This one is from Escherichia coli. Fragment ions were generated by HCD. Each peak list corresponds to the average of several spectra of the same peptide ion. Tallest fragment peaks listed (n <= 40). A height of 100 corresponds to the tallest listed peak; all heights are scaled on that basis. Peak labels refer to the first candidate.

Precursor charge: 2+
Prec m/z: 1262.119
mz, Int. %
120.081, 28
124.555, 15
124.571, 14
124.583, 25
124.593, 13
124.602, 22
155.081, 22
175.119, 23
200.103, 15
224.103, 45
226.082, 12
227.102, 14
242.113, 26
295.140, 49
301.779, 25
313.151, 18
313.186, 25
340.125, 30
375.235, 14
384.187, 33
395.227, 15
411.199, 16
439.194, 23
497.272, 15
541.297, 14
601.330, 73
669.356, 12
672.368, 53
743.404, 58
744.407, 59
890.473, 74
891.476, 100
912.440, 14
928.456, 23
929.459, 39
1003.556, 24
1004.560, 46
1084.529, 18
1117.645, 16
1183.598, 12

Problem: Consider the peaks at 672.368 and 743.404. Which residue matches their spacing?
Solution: The spacing of 71.036 matches alanine (A), whose residue mass is 71.037.

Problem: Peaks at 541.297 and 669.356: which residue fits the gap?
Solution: The interval measures 128.059 and matches glutamine (Q), residue mass 128.059.

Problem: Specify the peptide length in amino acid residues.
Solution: 23 amino acid residues.

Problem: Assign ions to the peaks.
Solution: y1 +R = 175.119 | y3 +VT = 375.235 | y5 +PE = 601.330 | y6 +A = 672.368 | y7 +A = 743.404 | y8 +F = 890.473 | y9 +I = 1003.556 | b2 +QA = 200.103 | b3 +L = 313.186 | b5 +VE = 541.297 | b6 +Q = 669.356 | b4-NH3 = 395.227 | immonium F = 120.081

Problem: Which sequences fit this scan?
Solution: QALVEQM[Oxidation]QPGS[Phospho]AALIFAAPEVTR
ID confidence: near certain

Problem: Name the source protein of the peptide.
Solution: Xaa-Pro aminopeptidase (pepP, P15034), residues 14 to 36.

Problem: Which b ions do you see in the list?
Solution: b2, b3, b5 and b6.